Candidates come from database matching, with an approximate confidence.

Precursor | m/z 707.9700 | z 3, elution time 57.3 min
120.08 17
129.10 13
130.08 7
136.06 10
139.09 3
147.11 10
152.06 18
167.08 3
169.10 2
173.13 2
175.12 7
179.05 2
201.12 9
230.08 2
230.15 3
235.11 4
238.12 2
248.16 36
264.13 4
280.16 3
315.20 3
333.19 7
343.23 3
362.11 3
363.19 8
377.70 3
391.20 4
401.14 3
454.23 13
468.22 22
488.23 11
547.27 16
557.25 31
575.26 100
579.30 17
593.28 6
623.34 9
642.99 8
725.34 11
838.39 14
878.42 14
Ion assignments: y1 +K 147.11, y2 +T 248.16, y3 +D 363.19, y5 +FL 623.34, b4 488.23, b5 +S 575.26, y1-H2O 129.10, y1-NH3 130.08, y2-H2O 230.15, y8-H3PO4 878.42, y13-H3PO4²⁺ 725.34, b5-H2O 557.25, b8-H3PO4 838.39, b9-H3PO4²⁺ 468.22, a5 547.27, internal PPS[+79.9663] 362.11, Imm-F 120.08
Candidates, best first:
  REMASPPS[+79.9663]PLS[+79.9663]GEFLDTK, 99%
PTMs: phosphorylation on S8 and phosphorylation on S11
Molecular formula: C85H138N22O35P2S
Calculated monoisotopic mass: 2120.8891 Da
Mass error: -0.4 ppm
Intensity explained: 70%
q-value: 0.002
Measured neutral mass: 2120.888 Da
Stretches of unproven order: R1-A4, P6-E13, F14-L15

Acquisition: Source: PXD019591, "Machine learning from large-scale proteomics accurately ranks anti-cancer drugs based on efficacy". Sample source (organism): Homo sapiens. The sample: material: cancer cell line. Digestion was done with trypsin. Instrument of acquisition: Q Exactive Plus.